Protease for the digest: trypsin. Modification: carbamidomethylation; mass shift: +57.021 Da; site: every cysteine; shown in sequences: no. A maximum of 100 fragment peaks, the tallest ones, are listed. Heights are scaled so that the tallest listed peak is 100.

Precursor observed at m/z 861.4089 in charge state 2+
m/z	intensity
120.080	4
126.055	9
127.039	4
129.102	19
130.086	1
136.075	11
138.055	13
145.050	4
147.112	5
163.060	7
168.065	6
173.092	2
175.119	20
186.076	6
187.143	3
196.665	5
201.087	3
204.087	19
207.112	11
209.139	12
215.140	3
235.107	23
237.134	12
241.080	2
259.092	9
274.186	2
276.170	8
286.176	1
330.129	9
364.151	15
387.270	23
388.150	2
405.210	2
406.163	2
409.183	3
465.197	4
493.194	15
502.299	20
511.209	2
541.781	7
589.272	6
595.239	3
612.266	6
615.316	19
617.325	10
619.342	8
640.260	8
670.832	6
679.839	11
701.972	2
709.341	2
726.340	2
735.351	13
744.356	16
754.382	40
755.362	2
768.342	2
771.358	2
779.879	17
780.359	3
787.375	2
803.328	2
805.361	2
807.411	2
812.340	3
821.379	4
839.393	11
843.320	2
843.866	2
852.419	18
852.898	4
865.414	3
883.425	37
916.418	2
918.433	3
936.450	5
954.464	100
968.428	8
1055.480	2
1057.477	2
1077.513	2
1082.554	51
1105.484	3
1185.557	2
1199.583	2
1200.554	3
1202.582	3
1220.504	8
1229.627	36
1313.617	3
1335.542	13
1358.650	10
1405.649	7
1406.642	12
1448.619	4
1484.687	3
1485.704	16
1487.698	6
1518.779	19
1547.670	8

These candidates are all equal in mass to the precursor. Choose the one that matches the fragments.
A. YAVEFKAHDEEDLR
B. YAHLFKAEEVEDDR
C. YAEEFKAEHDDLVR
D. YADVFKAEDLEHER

YAEEFKAEHDDLVR, choice C.

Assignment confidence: 0.99
Assignments: 175.119 is y1; 274.186 is y2; 387.270 is y3; 502.299 is y4; 617.325 is y5; 754.382 is y6; 883.425 is y7; 954.464 is y8; 1082.554 is y9; 541.781 is y9 2+; 1229.627 is y10; 615.316 is y10 2+; 1358.650 is y11; 679.839 is y11 2+; 1487.698 is y12; 744.356 is y12 2+; 779.879 is y13 2+; 235.107 is b2; 364.151 is b3; 493.194 is b4; 640.260 is b5; 768.342 is b6; 839.393 is b7; 968.428 is b8; 1105.484 is b9; 1220.504 is b10; 1335.542 is b11; 1448.619 is b12; 865.414 is y7-H2O; 936.450 is y8-H2O; 670.832 is y11-H2O 2+; 735.351 is y12-H2O 2+; 771.358 is y13-NH3 2+; 821.379 is b7-H2O; 207.112 is a2; 465.197 is a4; 612.266 is a5; 852.898 is prec-NH3 2+; 173.092 is internal AE-CO; 201.087 is internal AE; 241.080 is internal EE-H2O; 259.092 is internal EE; 276.170 is internal FK; 330.129 is internal AEE; 405.210 is internal EFK; 120.080 is Imm-F; 136.075 is Imm-Y